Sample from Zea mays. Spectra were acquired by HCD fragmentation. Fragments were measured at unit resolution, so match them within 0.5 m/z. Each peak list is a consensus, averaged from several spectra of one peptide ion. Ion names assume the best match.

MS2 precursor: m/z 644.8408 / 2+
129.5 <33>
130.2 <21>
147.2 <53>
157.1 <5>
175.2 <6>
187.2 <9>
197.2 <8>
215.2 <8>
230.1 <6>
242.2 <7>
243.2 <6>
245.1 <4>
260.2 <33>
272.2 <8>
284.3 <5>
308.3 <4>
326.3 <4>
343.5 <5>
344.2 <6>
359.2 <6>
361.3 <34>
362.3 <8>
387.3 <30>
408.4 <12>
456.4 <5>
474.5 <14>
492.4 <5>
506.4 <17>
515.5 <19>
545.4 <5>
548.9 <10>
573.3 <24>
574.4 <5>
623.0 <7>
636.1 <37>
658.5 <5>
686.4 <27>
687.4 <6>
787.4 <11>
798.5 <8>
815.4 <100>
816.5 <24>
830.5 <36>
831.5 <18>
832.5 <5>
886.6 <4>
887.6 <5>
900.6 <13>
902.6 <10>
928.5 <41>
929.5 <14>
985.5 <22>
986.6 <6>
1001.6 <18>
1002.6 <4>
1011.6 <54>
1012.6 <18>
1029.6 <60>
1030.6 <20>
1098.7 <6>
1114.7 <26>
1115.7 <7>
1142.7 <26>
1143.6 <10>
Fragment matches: 147.2: y1; 260.2: y2; 361.3: y3; 474.5: y4; 902.6: y8; 272.2: b2; 387.3: b3; 573.3: b5; 686.4: b6; 815.4: b7; 408.4: b7++; 928.5: b8; 1029.6: b9; 515.5: b9++; 1142.7: b10; 130.2: y1-NH3; 242.2: y2-H2O; 456.4: y4-H2O; 798.5: b7-NH3; 1011.6: b9-H2O; 359.2: a3; 545.4: a5; 658.5: a6; 787.4: a7; 1001.6: a9; 1114.7: y10-H2O or a10; 636.1: prec-H2O++; 362.3: y3 M+1; 574.4: b5 M+1; 687.4: b6 M+1; 816.5: b7 M+1; 929.5: b8 M+1; 1030.6: b9 M+1; 1143.6: b10 M+1
Leading candidate: RDDGELELTIK
Chance of being right: 0.99
Formula: C54H93N15O21; Calculated monoisotopic mass: 1287.6670 Da; Matched intensity: 73%; Bonds covered: 8 of 10; Order not fixed by the main ion series: R1-D2, G4-E5